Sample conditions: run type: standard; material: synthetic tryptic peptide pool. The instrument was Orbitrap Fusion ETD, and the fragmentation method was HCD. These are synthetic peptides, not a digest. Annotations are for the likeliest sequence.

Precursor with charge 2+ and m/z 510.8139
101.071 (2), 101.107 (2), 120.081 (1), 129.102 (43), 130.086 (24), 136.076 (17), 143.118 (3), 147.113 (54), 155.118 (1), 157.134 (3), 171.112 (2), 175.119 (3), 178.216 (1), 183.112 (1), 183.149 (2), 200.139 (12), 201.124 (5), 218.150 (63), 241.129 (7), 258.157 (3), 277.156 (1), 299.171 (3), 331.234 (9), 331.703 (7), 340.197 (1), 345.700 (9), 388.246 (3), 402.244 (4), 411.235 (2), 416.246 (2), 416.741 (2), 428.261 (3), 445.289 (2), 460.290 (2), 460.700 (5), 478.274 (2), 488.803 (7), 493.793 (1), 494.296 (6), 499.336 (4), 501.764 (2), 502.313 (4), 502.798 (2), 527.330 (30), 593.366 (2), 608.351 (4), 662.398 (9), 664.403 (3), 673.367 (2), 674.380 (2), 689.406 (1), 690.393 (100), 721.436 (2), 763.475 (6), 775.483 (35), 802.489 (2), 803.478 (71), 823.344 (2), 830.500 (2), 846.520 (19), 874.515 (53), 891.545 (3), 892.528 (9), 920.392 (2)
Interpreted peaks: 147.113 -> y1 +K, 218.150 -> y2 +A, 331.234 -> y3 +I, 494.296 -> y4 +Y, 593.366 -> y5 +V, 664.403 -> y6 +A, 763.475 -> y7 +V, 460.290 -> y8++ +R, 258.157 -> b2 +TR, 428.261 -> b4 +VA, 527.330 -> b5 +V, 690.393 -> b6 +Y, 345.700 -> b6++, 803.478 -> b7 +I, 402.244 -> b7++, 874.515 -> b8 +A, 129.102 -> y1-H2O, 130.086 -> y1-NH3, 200.139 -> y2-H2O, 201.124 -> y2-NH3, 241.129 -> b2-NH3, 340.197 -> b3-NH3, 411.235 -> b4-NH3, 673.367 -> b6-NH3, 499.336 -> a5, 662.398 -> a6, 775.483 -> a7, 846.520 -> a8, 143.118 -> VA-CO internal, 171.112 -> VA internal, 277.156 -> YI internal, 101.107 -> imm K, 136.076 -> imm Y, 674.380 -> b6-NH3 iso1
Ranked matches:
1) TRVAVYIAK [high]
Chemical formula: C47H81N13O12
Theoretical neutral mass: 1019.6128 Da
Precursor mass error: +0.5 ppm
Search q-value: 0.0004